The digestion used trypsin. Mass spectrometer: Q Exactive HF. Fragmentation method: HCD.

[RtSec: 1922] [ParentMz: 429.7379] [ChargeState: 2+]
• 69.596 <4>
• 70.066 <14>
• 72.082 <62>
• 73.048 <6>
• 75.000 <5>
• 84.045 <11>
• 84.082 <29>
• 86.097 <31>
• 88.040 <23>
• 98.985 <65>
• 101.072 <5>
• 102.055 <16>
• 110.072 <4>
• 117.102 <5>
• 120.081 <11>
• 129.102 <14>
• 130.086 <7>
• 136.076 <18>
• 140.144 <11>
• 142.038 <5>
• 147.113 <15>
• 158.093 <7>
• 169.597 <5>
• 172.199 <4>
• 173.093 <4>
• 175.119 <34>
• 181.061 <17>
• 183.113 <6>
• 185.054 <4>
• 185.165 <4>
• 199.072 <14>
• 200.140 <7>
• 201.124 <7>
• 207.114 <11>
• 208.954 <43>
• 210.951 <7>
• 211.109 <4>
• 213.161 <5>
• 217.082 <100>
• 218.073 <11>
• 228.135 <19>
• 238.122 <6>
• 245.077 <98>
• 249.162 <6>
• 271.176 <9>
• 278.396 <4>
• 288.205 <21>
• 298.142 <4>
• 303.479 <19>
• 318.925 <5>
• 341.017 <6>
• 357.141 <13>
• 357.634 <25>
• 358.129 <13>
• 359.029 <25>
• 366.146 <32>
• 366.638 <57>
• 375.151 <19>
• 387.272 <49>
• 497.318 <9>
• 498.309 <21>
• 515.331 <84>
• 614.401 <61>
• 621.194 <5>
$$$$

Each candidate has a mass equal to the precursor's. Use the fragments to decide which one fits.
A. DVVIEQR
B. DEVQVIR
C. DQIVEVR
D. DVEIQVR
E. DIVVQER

(B)
b and y ions matched to peaks: 1 for A, 6 for B, 1 for C, 2 for D and 1 for E.

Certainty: very strong, 99%
Peaks accounted for: 217.08 [a2], 245.08 [b2], 515.33 [y4], 72.08 [imm V], 614.40 [y5], 387.27 [y3], 175.12 [y1], 86.10 [imm L/I], 88.04 [a1], 288.21 [y2], 498.31 [y4-NH3], 228.14 [internal VQ], 102.06 [imm E], 84.05 [imm E-H2O], 497.32 [y4-H2O], 271.18 [y2-NH3], 158.09 [y1-NH3], 200.14 [internal VQ-CO], 101.07 [imm Q], 213.16 [internal VI], 185.17 [internal VI-CO]